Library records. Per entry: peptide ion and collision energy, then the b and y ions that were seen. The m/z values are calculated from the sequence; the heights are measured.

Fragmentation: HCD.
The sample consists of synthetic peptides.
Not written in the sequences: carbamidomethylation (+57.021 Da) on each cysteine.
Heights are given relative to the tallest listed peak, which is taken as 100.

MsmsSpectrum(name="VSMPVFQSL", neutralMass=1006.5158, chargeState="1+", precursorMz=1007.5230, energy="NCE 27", msms={318.148: (2, "b3"), 347.193: (6, "y3"), 415.201: (8, "b4"), 494.261: (16, "y4"), 514.269: (11, "b5"), 661.338: (10, "b6"), 690.382: (100, "y6"), 789.396: (14, "b7"), 821.423: (20, "y7"), 876.428: (7, "b8")})

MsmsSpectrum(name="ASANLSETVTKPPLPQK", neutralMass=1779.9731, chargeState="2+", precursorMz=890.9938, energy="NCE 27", msms={159.076: (1, "b2"), 344.156: (16, "b4"), 372.224: (52, "y3"), 457.241: (21, "b5"), 544.273: (5, "b6"), 582.361: (4, "y5"), 662.877: (9, "y12(2+)"), 673.315: (7, "b7"), 679.414: (100, "y6"), 719.419: (12, "y13(2+)"), 774.363: (6, "b8"), 776.441: (11, "y14(2+)"), 807.509: (23, "y7"), 811.959: (12, "y15(2+)"), 873.431: (15, "b9"), 908.556: (52, "y8"), 974.479: (9, "b10"), 1007.625: (27, "y9"), 1102.574: (10, "b11"), 1108.672: (37, "y10"), 1237.715: (25, "y11"), 1324.747: (65, "y12"), 1409.763: (25, "b14"), 1437.831: (7, "y13")})

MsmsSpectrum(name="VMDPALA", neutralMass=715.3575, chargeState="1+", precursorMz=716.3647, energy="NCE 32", msms={203.139: (25, "y2"), 231.116: (13, "b2"), 274.176: (8, "y3"), 346.143: (40, "b3"), 371.229: (100, "y4"), 443.196: (12, "b4"), 486.256: (17, "y5"), 514.233: (46, "b5"), 627.317: (28, "b6")})

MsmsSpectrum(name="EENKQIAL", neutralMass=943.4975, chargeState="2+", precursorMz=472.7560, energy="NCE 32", msms={132.102: (100, "y1"), 203.139: (71, "y2"), 259.092: (12, "b2"), 315.148: (2, "b5(2+)"), 371.690: (2, "b6(2+)"), 373.135: (3, "b3"), 444.282: (7, "y4"), 501.230: (20, "b4"), 572.377: (4, "y5"), 629.289: (57, "b5"), 686.420: (6, "y6"), 742.373: (25, "b6"), 813.410: (11, "b7"), 815.462: (2, "y7")})

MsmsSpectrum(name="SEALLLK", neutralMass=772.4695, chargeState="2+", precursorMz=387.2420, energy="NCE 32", msms={147.113: (58, "y1"), 217.082: (88, "b2"), 243.686: (1, "y4(2+)"), 260.197: (100, "y2"), 288.119: (26, "b3"), 373.281: (48, "y3"), 401.203: (6, "b4"), 486.365: (23, "y4"), 557.402: (94, "y5"), 686.445: (12, "y6")})

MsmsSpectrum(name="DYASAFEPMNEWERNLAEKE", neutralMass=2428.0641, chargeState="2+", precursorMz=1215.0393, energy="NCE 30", msms={276.155: (100, "y2"), 279.098: (68, "b2"), 350.135: (74, "b3"), 405.198: (42, "y3"), 437.167: (37, "b4"), 476.235: (42, "y4"), 508.204: (53, "b5"), 589.319: (11, "y5"), 655.272: (47, "b6"), 703.362: (11, "y6"), 784.315: (37, "b7"), 823.386: (68, "y13(2+)"), 859.463: (32, "y7"), 887.907: (26, "y14(2+)"), 961.441: (32, "y15(2+)"), 988.506: (16, "y8"), 996.960: (16, "y16(2+)"), 1040.476: (32, "y17(2+)"), 1075.994: (21, "y18(2+)"), 1157.526: (32, "y19(2+)"), 1174.585: (21, "y9"), 1303.628: (5, "y10"), 1417.671: (5, "y11")})

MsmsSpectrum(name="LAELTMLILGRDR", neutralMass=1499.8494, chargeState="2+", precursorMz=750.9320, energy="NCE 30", msms={175.119: (100, "y1"), 185.128: (33, "b2"), 290.146: (7, "y2"), 314.171: (51, "b3"), 427.255: (12, "b4"), 487.284: (9, "y8(2+)"), 503.268: (10, "y4"), 537.808: (9, "y9(2+)"), 594.350: (52, "y10(2+)"), 658.871: (28, "y11(2+)"), 659.343: (18, "b6"), 694.390: (20, "y12(2+)"), 729.437: (20, "y6"), 772.427: (15, "b7"), 1074.609: (12, "y9"), 1326.745: (64, "b12")})

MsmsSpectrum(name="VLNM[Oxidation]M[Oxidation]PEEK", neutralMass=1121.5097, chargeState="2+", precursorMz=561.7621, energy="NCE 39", msms={147.113: (12, "y1"), 213.160: (29, "b2"), 276.155: (28, "y2"), 327.203: (8, "b3"), 398.664: (2, "y6(2+)"), 405.198: (7, "y3"), 455.686: (4, "y7(2+)"), 474.238: (4, "b4"), 502.251: (100, "y4"), 649.286: (20, "y5"), 796.322: (11, "y6"), 847.369: (17, "b7"), 910.365: (19, "y7"), 1023.449: (4, "y8")})